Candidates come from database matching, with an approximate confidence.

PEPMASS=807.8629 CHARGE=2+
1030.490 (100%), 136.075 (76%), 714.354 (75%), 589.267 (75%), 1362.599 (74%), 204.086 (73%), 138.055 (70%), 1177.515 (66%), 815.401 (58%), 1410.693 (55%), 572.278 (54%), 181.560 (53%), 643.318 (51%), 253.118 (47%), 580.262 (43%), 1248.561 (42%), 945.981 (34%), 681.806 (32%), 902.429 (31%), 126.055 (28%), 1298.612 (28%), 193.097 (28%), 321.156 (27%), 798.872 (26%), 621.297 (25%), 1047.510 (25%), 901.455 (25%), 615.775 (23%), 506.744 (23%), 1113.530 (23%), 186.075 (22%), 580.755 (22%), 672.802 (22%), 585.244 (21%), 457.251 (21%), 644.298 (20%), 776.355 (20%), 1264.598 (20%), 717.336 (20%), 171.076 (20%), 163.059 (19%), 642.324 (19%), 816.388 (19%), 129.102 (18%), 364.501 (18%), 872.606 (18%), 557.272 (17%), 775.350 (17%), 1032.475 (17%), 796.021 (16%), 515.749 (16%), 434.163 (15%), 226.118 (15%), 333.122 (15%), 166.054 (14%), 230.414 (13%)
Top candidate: RGVGSN(deam)AATSQM(ox)AGGYA - high, 98%
Modifications: deamidation on N6 and oxidation on M12 | Formula: C64H103N21O26S | Intensity explained: 54% | Protein: Plasmolipin (PLLP, Q9Y342) | Taxon: Homo sapiens | Measured neutral mass: 1613.711 Da
Annotated peaks: [(253.12, "y2"), (457.25, "b5"), (572.28, "b6"), (643.32, "b7"), (714.35, "b8"), (815.40, "b9"), (902.43, "b10"), (1030.49, "b11"), (515.75, "b11++"), (1177.52, "b12"), (589.27, "b12++"), (1248.56, "b13"), (1362.60, "b15"), (681.81, "b15++"), (506.74, "b11-H2O++"), (1113.53, "b12-CH4SO"), (580.26, "b12-H2O++"), (580.76, "b12-NH3++"), (615.78, "b13-H2O++"), (1298.61, "b15-CH4SO"), (672.80, "b15-H2O++"), (333.12, "int M(ox)AGG"), (136.08, "Imm-Y")]

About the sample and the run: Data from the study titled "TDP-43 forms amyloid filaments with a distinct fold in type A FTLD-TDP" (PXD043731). The sample comes from Homo sapiens. Proteins were proteolysed with chymotrypsin. Tandem mass spectra were obtained on Orbitrap Eclipse by means of HCD fragmentation.